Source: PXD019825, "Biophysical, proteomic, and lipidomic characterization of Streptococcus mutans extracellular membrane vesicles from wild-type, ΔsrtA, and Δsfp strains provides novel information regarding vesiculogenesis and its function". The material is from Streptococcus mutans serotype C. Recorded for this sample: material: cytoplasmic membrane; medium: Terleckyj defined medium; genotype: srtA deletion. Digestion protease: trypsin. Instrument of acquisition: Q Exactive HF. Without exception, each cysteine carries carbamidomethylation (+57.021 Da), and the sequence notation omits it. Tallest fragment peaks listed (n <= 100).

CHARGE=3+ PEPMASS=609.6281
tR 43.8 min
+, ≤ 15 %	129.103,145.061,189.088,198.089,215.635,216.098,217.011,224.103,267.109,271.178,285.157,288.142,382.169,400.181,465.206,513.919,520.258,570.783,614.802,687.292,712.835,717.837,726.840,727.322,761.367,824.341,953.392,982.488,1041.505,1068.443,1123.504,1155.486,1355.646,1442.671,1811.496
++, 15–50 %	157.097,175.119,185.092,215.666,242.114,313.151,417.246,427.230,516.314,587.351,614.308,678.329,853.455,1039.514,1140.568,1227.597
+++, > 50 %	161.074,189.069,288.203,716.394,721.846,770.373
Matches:
  GMVPSGASTGEHEAVELR | confident, 99%
Elemental formula: C75H123N23O28S
Theoretical neutral mass: 1825.8629 Da
Mass error: -0.2 ppm
Bonds covered: 15 of 17
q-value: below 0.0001
Source protein: Enolase (eno, Q8DTS9)
Observed mass: 1825.862 Da
Residues whose order the peaks leave open: G1-M2, G6-A7
Assignments: y1 +R at 175.119, y2 +L at 288.203, y3 +E at 417.246, y4 +V at 516.314, y5 +A at 587.351, y6 +E at 716.394, y7 +H at 853.455, y7²⁺ at 427.230, y8 +E at 982.488, y9 +G at 1039.514, y9²⁺ at 520.258, y10 +T at 1140.568, y10²⁺ at 570.783, y11 +S at 1227.597, y11²⁺ at 614.308, y13 +GA at 1355.646, y13²⁺ at 678.329, y14 +S at 1442.671, y14²⁺ at 721.846, y15²⁺ +P at 770.373, y15³⁺ at 513.919, b2 +GM at 189.069, b3 +V at 288.142, y2-NH3 at 271.178, y14-H2O²⁺ at 712.835, y15-H2O²⁺ at 761.367, a2 at 161.074, int. SG at 145.061, int. PS-CO at 157.097, int. PS at 185.092, int. ST at 189.088, int. SGA-H2O at 198.089, int. SGA at 216.098, int. PSG-H2O at 224.103, int. PSG at 242.114, int. EH at 267.109, int. PSGA at 313.151, int. PSGAS at 400.181